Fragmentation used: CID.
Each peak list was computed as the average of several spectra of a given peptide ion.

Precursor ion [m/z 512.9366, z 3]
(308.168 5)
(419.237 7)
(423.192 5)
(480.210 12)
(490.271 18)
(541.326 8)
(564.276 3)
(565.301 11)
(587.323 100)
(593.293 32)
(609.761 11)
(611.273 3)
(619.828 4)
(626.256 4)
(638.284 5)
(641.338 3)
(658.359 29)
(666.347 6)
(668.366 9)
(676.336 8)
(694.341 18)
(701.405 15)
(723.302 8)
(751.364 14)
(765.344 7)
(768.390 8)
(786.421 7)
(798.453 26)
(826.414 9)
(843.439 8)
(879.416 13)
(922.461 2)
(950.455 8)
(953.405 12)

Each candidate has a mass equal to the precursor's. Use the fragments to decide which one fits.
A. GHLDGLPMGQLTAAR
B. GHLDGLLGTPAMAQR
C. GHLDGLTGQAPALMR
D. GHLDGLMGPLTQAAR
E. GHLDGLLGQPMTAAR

C - GHLDGLTGQAPALMR.

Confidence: firm
Assigned peaks:
b3	308.168
y3	419.237
b4	423.192
b5	480.210
y4	490.271
a6	565.301
y5	587.323
b6	593.293
y6-NH3	641.338
y6	658.359
a7	666.347
b7-H2O	676.336
b7	694.341
b8	751.364
y7	786.421
y8-NH3	826.414
y8	843.439
b9	879.416
a10	922.461
b10	950.455